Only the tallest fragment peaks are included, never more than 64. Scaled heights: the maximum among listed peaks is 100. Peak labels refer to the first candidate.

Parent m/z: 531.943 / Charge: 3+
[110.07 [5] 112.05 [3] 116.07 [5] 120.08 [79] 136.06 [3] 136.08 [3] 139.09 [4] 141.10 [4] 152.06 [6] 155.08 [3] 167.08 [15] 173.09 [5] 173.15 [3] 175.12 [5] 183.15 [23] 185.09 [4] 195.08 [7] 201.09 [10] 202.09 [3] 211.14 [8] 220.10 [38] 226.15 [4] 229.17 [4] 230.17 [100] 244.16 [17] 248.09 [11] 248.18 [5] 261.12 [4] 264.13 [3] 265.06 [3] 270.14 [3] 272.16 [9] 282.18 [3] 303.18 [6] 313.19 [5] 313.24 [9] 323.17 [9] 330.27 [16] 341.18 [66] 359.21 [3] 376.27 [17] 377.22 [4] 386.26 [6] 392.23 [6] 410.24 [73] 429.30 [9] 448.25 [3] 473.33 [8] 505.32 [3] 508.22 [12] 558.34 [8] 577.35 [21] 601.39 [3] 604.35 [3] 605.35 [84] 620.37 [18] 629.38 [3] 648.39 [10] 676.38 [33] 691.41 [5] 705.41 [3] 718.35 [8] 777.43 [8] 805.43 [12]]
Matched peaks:
y1	376.27
y2	473.33
b3	605.35
b4	676.38
a3	577.35
a4	648.39
Imm-F	120.08
intact tag	230.17
Shortlist:
  (tmt)-DFLAMFS(ph)PK(tmt) 85%
Mods: a TMT 6/10/11-plex tag on the N-terminus, phosphorylation on S7 and a TMT 6/10/11-plex tag on K9
Chemical formula: C66[13C]8H115N12[15N]2O20PS
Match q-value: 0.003
Organism: Homo sapiens
Precursor neutral mass: 1592.807 Da

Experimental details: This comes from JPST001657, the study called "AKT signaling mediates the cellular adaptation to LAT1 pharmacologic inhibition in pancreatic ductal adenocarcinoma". The origin of the sample is Homo sapiens. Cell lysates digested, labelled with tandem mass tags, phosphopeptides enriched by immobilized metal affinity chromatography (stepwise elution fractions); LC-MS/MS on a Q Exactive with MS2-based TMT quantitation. For digestion, trypsin was used. Data acquired on Q Exactive.